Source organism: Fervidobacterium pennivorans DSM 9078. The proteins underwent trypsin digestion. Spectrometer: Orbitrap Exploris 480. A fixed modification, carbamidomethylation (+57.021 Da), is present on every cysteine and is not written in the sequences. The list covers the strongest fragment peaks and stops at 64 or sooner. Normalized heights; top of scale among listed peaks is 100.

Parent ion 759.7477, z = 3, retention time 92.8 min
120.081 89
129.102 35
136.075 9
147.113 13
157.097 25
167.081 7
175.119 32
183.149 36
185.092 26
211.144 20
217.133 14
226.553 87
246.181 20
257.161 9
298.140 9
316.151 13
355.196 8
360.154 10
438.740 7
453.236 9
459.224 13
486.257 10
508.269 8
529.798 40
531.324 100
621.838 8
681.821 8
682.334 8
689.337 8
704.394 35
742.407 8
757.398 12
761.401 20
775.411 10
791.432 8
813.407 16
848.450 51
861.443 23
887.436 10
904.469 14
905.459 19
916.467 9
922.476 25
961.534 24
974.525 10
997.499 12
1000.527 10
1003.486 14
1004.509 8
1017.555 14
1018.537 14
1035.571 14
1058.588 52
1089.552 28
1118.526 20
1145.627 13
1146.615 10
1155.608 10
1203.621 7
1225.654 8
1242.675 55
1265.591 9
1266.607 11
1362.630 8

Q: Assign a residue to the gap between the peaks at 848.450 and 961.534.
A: The interval measures 113.084 and matches leucine or isoleucine (L/I), residue mass 113.084.

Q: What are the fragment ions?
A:
  147.11 y1+ +K
  246.18 y2+ +V
  508.27 y4+ +FD
  704.39 y6+ +PV
  791.43 y7+ +S
  848.45 y8+ +G
  961.53 y9+ +L
  1058.59 y10+ +P
  529.80 y10++
  1145.63 y11+ +S
  1242.68 y12+ +P
  621.84 y12++
  257.16 b2+ +QK
  775.41 b7+
  922.48 b8+ +F
  1035.57 b9+ +I
  129.10 y1-H2O+
  1225.65 y12-NH3+
  120.08 b2-H2O++
  757.40 b7-H2O+
  905.46 b8-NH3+
  453.24 b8-NH3++
  1017.56 b9-H2O+
  1018.54 b9-NH3+
  157.10 int. PS-CO
  167.08 int. PS-H2O
  183.15 int. IP-CO
  185.09 int. PS
  211.14 int. IP
  355.20 int. SPLG
  459.22 int. PVFD

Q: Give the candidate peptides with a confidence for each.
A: QKVNFGTFIPSPLGSPVFDVK (secure, 99%)

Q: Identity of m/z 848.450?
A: The ion at m/z 848.450 is y8+, corresponding to the last 8 residues (GSPVFDVK), charge 1+.

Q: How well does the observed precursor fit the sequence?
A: Calculated m/z: 759.7474; error: +0.3 ppm.

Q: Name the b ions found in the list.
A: b2, b7, b8 and b9.

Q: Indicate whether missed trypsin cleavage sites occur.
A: n = 1; after K2.